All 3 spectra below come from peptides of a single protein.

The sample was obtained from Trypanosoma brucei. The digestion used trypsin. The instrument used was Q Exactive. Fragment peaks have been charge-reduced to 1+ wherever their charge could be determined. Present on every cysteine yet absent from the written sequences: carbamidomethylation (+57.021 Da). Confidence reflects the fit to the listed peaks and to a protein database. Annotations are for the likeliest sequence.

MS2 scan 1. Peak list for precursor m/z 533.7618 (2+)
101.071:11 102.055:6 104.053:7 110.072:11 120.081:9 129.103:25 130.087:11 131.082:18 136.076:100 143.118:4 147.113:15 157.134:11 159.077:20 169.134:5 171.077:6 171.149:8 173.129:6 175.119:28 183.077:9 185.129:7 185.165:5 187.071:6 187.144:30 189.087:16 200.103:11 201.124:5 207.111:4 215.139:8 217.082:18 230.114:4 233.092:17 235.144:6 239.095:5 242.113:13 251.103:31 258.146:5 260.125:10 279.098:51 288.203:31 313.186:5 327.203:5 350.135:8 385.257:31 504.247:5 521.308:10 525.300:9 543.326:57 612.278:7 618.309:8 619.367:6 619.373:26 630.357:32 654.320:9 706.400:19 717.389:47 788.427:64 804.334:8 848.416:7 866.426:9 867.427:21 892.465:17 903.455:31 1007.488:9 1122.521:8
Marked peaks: 175.119: y1 | 288.203: y2 | 543.326: y5 | 630.357: y6 | 717.389: y7 | 788.427: y8 | 903.455: y9 | 279.098: b2 | 350.135: b3 | 251.103: a2 | 131.082: AS-CO internal | 159.077: AS internal | 173.129: SL-CO internal | 187.071: DA internal | 201.124: SL internal | 136.076: imm Y
Best match: YDASSPASLR
Reliability: confident, 99%
Lower-ranked matches: none

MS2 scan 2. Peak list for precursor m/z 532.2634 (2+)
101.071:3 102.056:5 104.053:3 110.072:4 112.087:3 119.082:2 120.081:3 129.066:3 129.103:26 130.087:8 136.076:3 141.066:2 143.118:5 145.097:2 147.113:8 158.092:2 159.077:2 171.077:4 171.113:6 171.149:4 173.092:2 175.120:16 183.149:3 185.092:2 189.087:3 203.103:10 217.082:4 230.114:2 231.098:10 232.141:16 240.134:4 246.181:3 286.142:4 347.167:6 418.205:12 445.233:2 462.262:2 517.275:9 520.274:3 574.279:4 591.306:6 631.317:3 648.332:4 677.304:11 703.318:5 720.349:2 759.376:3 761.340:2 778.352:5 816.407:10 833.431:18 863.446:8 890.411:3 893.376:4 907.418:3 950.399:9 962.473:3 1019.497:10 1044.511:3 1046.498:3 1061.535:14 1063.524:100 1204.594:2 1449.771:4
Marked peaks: 175.120: y1 | 462.262: y3 | 591.306: y4 | 720.349: y5 | 833.431: y6 | 962.473: y7 | 231.098: b2 | 158.092: y1-NH3 | 445.233: y3-NH3 | 574.279: y4-NH3 | 703.318: y5-NH3 | 816.407: y6-NH3 | 203.103: a2 | 1063.524: precursor | 102.056: imm E | 104.053: imm M | 112.087: imm R-NH3
Best match: TQ[+0.9840]LEEMRR
Reliability: confident, 99%
Lower-ranked matches: none

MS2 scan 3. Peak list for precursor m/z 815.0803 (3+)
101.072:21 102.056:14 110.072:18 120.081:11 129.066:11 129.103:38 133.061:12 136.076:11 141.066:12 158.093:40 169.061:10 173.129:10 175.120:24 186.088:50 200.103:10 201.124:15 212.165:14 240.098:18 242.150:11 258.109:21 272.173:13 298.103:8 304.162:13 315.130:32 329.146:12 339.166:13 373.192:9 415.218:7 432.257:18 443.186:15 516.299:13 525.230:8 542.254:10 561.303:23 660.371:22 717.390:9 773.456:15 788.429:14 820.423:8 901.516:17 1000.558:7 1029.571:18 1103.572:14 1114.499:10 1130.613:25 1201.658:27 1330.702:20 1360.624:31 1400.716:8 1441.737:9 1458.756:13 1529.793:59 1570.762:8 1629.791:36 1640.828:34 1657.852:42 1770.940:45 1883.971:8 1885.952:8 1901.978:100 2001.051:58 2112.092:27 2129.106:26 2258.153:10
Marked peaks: 175.120: y1 | 304.162: y2 | 432.257: y3 | 561.303: y4 | 660.371: y5 | 773.456: y6 | 901.516: y7 | 1029.571: y8 | 1130.613: y9 | 1201.658: y10 | 1330.702: y11 | 1458.756: y12 | 1529.793: y13 | 1657.852: y14 | 1770.940: y15 | 1901.978: y16 | 2001.051: y17 | 2129.106: y18 | 2258.153: y19 | 186.088: b2 | 315.130: b3 | 443.186: b4 | 542.254: b5 | 1441.737: y12-NH3 | 1640.828: y14-NH3 | 820.423: y14-H2O^2 | 1883.971: y16-H2O | 2112.092: y18-NH3 | 169.061: b2-NH3 | 298.103: b3-NH3 | 525.230: b5-NH3 | 158.093: a2 | 200.103: QA internal | 242.150: LQ internal | 258.109: Q[+0.9840]Q internal | 329.146: AQ[+0.9840]Q internal | 373.192: MLQ internal | 101.072: imm Q | 102.056: imm E
Best match: NAQ[+0.9840]QVMLQAQEATQQLVEKER
Reliability: confident, 99%
Lower-ranked matches: none

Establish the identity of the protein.
Kinesin-like protein (Tb10.61.1750, Q388B7).

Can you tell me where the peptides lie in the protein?
YDASSPASLR (158-167), NAQQVMLQAQEATQQLVEKER (295-315), TQLEEMRR (323-330).

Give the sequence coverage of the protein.
Sequence coverage is 5% (39 of 820 residues).